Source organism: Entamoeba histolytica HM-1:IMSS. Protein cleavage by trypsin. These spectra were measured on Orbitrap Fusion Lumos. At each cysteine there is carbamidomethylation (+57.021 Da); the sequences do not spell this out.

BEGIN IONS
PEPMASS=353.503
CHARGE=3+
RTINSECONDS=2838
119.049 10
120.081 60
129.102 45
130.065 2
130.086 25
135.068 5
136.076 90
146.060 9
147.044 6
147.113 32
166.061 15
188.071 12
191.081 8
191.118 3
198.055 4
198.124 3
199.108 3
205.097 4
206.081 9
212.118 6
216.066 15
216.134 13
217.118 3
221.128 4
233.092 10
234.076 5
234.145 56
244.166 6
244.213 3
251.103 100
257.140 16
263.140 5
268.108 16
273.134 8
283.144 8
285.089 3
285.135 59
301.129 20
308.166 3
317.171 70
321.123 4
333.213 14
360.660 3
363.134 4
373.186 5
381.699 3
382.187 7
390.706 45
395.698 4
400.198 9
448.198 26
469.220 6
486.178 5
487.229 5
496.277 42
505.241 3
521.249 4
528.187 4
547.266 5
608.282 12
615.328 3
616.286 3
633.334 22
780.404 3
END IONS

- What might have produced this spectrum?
  1) DYFHYVSK (confidence 99%)

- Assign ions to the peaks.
  251.103 (a2); 136.076 (Imm-Y); 317.171 (y5++); 120.081 (Imm-F); 285.135 (int FH); 234.145 (y2); 390.706 (y6++); 129.102 (y1-H2O); 496.277 (y4); 147.113 (y1); 448.198 (int YFH); 130.086 (y1-NH3); 633.334 (y5); 301.129 (int HY); 257.140 (int FH-CO); 333.213 (y3); 216.134 (y2-H2O); 400.198 (int HYV); 273.134 (int HY-CO); 263.140 (int YV); 487.229 (int HYVS); 547.266 (int FHYV); 780.404 (y6); 308.166 (y5-H2O++); 217.118 (y2-NH3); 381.699 (y6-H2O++); 615.328 (y5-H2O)

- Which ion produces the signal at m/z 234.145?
  You are looking at y2 at m/z 234.145, which corresponds to the last 2 residues (SK), charge 1+.

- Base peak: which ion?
  m/z 251.103 is assigned as a2, that is, the first 2 residues (DY), charge 1+, minus CO.

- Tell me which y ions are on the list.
  y1, y2, y3, y4, y5 and y6.